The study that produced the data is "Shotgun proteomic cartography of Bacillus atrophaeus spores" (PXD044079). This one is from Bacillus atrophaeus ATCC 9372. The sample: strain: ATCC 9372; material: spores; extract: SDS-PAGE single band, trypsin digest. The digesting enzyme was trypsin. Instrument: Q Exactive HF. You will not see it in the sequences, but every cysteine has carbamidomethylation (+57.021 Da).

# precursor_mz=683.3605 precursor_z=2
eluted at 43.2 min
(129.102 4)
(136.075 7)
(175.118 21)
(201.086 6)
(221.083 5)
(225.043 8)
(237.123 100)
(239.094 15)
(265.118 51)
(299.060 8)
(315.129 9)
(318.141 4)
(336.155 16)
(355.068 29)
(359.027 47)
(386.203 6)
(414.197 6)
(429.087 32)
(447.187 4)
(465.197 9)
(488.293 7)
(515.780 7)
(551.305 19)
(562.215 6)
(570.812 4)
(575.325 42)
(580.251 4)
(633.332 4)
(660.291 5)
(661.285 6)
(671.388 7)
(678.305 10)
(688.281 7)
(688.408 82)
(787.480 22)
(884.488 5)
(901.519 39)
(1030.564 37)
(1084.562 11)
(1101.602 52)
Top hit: TYAENVISNAKR (0.99)
Elemental formula: C58H96N18O20; Calculated mass: 1364.7048 Da; Explained intensity: 77%; Backbone bonds with an ion: 8 of 11; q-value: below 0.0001; From protein: Serine hydroxymethyltransferase (glyA, A0ABM5M243); Location: 280-291; Observed mass: 1364.706 Da
Peaks accounted for:
ion	m/z
immonium Y	136.075
y1	175.118
int. AE	201.086
a2	237.123
b2	265.118
int. AEN	315.129
b3-H2O	318.141
b3	336.155
int. ISNA	386.203
int. AENV	414.197
b4-H2O	447.187
b4	465.197
y4	488.293
y9^2+	515.780
y10^2+	551.305
b5-NH3	562.215
y5	575.325
b6-H2O	660.291
b6-NH3	661.285
y6-NH3	671.388
b6	678.305
y6	688.408
y7	787.480
y8-NH3	884.488
y8	901.519
y9	1030.564
y10	1101.602